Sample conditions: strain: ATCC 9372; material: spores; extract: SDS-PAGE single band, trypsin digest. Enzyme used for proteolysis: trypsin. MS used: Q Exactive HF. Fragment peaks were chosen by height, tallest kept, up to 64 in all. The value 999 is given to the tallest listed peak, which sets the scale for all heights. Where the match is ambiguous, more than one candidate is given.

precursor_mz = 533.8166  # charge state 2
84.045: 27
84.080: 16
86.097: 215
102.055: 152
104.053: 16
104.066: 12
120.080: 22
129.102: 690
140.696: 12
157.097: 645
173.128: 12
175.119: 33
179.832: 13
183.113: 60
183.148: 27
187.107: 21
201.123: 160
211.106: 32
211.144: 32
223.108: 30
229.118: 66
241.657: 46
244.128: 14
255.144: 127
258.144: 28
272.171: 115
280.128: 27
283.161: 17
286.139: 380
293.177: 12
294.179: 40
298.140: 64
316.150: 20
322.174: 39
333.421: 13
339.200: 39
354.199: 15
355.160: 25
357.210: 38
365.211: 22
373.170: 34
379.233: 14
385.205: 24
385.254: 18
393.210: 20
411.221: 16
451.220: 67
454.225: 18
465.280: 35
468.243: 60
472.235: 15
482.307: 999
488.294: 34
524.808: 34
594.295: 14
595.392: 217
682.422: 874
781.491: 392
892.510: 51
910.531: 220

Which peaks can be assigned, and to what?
{"84.05": "imm. E-H2O", "86.10": "imm. L/I", "102.06": "imm. E", "129.10": "a2", "157.10": "b2", "173.13": "internal SL-CO", "175.12": "y1", "183.11": "internal SL-H2O", "183.15": "internal LP-CO", "187.11": "internal VS", "201.12": "internal SL", "211.11": "internal VE-H2O", "211.14": "internal LP", "229.12": "internal VE", "255.14": "y2-NH3", "258.14": "a3", "272.17": "y2", "286.14": "b3", "298.14": "internal EVS-H2O", "316.15": "internal EVS", "357.21": "a4", "385.21": "b4", "385.25": "y3", "454.23": "b5-H2O", "465.28": "y4-NH3", "472.24": "b5", "482.31": "y4", "524.81": "precursor-H2O²⁺", "595.39": "y5", "682.42": "y6", "781.49": "y7", "892.51": "b9", "910.53": "y8"}

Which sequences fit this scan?
* GVEVSLPLPR (high)

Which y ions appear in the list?
y1, y2, y3, y4, y5, y6, y7 and y8.